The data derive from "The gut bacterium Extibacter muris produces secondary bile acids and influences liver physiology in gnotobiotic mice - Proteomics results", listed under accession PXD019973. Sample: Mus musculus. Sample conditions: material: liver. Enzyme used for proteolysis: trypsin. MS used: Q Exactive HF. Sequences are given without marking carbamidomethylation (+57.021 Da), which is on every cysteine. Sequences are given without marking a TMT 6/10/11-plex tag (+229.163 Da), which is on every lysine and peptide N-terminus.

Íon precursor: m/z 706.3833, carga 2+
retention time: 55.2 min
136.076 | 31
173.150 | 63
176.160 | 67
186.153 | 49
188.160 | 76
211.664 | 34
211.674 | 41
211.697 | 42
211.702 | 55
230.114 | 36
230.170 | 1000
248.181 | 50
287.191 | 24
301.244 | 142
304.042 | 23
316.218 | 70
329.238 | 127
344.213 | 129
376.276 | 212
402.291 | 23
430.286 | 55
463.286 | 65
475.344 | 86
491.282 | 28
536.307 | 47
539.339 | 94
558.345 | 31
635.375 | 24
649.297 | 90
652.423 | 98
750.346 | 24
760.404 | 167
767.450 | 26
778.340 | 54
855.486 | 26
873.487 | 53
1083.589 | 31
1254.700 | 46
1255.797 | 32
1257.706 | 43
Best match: NPSYMDVK (90%)
Molecular formula: C57[13C]8H104N12[15N]2O18S
Calculated mass: 1410.7583 Da
Intensity explained: 45%
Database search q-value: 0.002
Protein match: Microsomal triglyceride transfer protein large subunit (Mttp, O08601)
Location: 550-557
Order taken from the database: P2-D6
Explained peaks:
- Y immonium, 136.076
- intact tag, 230.170
- a1+, 316.218
- b1+, 344.213
- y1+, 376.276
- y2+, 475.344
Probably mixed in: VTQSDLYK (2+, m/z 706.41): b2+ 430.286, y2+ 539.339, b3+ 558.345, y3+ 652.423, b5+ 760.404, y4+ 767.450, b6+ 873.487, y7+ 1083.589